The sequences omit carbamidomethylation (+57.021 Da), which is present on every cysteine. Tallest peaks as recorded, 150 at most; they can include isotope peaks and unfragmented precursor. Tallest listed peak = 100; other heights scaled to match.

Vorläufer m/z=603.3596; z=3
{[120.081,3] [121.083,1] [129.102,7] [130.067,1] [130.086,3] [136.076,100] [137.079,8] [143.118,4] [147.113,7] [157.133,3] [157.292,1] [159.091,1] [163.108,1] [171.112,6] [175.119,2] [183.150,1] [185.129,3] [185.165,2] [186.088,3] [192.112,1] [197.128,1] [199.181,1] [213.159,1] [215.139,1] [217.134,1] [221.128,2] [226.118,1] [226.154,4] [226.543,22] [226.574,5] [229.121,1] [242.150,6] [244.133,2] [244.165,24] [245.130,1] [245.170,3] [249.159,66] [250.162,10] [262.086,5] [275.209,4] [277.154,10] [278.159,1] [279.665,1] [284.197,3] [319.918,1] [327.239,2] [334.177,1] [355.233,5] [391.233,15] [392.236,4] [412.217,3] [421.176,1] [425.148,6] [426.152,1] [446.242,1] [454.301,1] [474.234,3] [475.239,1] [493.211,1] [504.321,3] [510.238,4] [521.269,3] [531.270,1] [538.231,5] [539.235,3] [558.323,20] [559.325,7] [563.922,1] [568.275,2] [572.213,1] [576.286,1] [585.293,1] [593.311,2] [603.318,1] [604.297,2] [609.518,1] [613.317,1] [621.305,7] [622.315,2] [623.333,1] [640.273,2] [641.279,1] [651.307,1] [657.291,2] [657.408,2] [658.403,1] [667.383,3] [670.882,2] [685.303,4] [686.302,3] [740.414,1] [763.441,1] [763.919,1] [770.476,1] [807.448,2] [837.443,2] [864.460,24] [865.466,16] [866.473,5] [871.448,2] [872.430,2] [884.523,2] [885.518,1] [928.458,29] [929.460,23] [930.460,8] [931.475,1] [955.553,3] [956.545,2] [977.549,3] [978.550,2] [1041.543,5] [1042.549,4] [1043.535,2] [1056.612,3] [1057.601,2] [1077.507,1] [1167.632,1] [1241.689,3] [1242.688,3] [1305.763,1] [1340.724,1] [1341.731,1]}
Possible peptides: {"IGIAIVGQTANLVPADKK": 0.90}
Theoretical neutral mass: 1807.0567 Da; Mass error: +0.1 ppm; Explained intensity: 13%; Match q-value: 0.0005; Protein: Pyrimidine-nucleoside phosphorylase (deoA, A0ABX5QTC5); Species: Fervidobacterium changbaicum; Observed mass: 1807.057 Da
Peak annotations:
y1: 147.11
y2: 275.21
y5: 558.32
y5^2+: 279.67
y7: 770.48
y8: 884.52
y9: 955.55
y10: 1056.61
y12: 1241.69
y13^2+: 670.88
b2: 171.11
b3: 284.20
b4: 355.23
y1-18: 129.10
y1-17: 130.09
y11-17: 1167.63
a2: 143.12
a4: 327.24
y5 13C: 559.33
y12 13C: 1242.69
Probably mixed in: YLGGM(ox)YIFPK (2+), giving y2 244.17, b2 277.15, b3 334.18, y3 391.23, y4 504.32, b5 538.23, y5 667.38, y8 928.46, y9 1041.54

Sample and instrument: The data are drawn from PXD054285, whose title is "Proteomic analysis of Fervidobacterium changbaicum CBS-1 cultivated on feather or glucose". The sample under study is from Fervidobacterium changbaicum. Sample conditions: strain: CBS-1; genome: CP026721. enzyme=trypsin. What were the spectra measured on? Orbitrap Exploris 480.